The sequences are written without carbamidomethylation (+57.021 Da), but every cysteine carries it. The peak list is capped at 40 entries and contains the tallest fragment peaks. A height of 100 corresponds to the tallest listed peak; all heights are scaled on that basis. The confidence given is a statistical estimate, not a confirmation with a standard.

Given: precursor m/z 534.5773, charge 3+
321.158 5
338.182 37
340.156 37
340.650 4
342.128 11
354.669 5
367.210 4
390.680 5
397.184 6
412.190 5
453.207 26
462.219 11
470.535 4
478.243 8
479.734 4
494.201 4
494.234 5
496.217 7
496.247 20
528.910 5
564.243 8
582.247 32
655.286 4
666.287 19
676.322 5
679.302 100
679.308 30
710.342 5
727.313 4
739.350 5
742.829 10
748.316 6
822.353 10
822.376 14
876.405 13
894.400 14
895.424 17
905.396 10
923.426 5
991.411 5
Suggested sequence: ADRIWFM(ox)EM(ox)NTR
Match confidence: uncertain
Peak assignments:
| m/z | ion |
|---|---|
| 528.910 | precursor-NH3+++ |
| 666.287 | y(5)+ |

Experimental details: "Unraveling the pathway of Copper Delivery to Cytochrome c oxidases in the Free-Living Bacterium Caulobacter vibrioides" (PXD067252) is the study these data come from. In terms of species, the sample is from Caulobacter vibrioides NA1000. The sample: strain: NA1000; material: whole cells. The enzyme used for digestion was trypsin. Recorded on timsTOF Pro.